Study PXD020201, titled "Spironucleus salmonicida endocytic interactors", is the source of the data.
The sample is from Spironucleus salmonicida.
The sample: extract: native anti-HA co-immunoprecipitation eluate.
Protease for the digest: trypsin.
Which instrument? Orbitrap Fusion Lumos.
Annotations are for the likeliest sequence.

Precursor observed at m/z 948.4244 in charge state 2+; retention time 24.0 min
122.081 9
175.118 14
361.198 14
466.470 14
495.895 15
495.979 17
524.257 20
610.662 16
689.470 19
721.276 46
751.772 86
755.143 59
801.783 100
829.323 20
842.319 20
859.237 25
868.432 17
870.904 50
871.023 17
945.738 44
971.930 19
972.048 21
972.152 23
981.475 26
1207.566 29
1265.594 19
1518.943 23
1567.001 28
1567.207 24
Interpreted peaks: 175.118 y1 +R, 361.198 y2 +W, 524.257 y3 +Y, 981.475 y7, 1207.566 y9 +PE
Putative peptide: INSDDSGPETEQVYWR [strong]
Molecular formula: C81H118N22O31; Calculated monoisotopic mass: 1894.8333 Da; Precursor error: +0.5 ppm; Explained intensity: 12%; Cleavages seen: 5 of 15